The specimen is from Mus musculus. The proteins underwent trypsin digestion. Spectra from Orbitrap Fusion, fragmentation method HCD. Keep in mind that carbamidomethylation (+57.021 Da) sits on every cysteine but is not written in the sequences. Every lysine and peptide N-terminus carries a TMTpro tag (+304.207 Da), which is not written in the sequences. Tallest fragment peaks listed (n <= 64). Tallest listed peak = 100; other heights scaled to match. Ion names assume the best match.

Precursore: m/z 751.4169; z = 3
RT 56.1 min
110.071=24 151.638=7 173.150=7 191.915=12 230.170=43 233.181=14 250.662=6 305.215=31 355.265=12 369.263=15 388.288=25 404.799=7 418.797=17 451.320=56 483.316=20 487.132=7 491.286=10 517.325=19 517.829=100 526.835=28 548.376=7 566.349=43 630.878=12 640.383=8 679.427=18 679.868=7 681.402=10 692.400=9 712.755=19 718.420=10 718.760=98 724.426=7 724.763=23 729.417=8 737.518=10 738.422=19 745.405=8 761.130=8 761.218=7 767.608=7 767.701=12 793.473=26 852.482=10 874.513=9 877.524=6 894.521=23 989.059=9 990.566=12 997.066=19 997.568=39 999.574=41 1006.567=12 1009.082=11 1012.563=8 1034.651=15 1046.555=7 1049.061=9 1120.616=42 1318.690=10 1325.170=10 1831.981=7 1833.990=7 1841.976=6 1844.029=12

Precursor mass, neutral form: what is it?
From (m/z − 1.00728) × 3 we get 2251.229 Da.

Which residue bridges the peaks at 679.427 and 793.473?
With a residue mass of 114.043, asparagine (N) matches the gap of 114.046.

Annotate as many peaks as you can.
451.320 is y1 +K; 566.349 is y2 +D; 679.427 is y3 +I; 793.473 is y4 +N; 894.521 is y5 +T; 1120.616 is y7 +PE; 737.518 is b1 +K; 369.263 is b1²⁺; 418.797 is b2²⁺ +V; 483.316 is b3²⁺ +E; 679.868 is b6²⁺ +S[Phospho]PE; 1318.690 is y9-H3PO4; 1034.651 is b4-H3PO4; 517.829 is b4-H3PO4²⁺; 630.878 is b6-H3PO4²⁺; 681.402 is b7-H3PO4²⁺; 738.422 is b8-H3PO4²⁺; 852.482 is b10-H3PO4²⁺; 718.760 is precursor-H3PO4³⁺; 745.405 is precursor-H2O³⁺; 305.215 is cleaved tag

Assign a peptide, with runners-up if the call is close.
KVES[Phospho]PETNIDK 99%

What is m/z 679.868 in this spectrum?
m/z 679.868 = b6²⁺; the first 6 residues (KVESPE), charge 2+.

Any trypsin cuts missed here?
No cut occurred after K1, so the count is 1.

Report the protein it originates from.
Zinc finger CCCH domain-containing protein 11A (Zc3h11a, Q6NZF1), residues 309 to 319.

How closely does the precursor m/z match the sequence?
Computed m/z 751.4167, giving +0.3 ppm error.